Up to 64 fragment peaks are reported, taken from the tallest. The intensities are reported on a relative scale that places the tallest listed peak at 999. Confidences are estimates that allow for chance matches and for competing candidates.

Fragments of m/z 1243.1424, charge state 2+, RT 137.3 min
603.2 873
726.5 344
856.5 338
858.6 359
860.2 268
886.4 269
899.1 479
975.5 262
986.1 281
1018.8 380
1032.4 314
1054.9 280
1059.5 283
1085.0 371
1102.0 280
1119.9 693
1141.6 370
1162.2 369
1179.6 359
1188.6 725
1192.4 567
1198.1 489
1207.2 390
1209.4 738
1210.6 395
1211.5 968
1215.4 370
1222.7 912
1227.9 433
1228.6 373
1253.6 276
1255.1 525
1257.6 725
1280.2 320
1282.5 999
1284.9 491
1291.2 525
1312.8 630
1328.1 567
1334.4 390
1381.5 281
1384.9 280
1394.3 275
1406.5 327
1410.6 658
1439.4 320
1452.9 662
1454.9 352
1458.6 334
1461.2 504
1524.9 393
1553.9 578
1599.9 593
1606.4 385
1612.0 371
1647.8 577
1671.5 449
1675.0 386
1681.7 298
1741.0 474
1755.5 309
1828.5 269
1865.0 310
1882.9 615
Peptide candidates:
#1 (tmt)-TNASPGEFAVC(cam)FTELQQK(tmt) 90%
Mods: a TMT 6/10/11-plex tag on the N-terminus, carbamidomethylation on C11 and a TMT 6/10/11-plex tag on K18
Theoretical neutral mass: 2484.2725 Da
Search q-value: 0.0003
From protein: 2'-5'-oligoadenylate synthase 2 (OAS2, P29728)
Position in protein: 170-187
Taxon: Homo sapiens
Measured neutral mass: 2484.270 Da
Fragment annotation: b4 (603.2), b7 (886.4), y6 (975.5), y8 (1282.5), y9 (1381.5), y10 (1452.9), y11 (1599.9), y14 (1882.9)

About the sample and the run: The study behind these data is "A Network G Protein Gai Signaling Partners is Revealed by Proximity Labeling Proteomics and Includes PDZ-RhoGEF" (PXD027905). Material from Homo sapiens was analysed. Enzyme: trypsin. For these measurements the instrument was Orbitrap Fusion and fragmentation was done by CID. Fragments were measured at unit resolution, so match them within 0.5 m/z.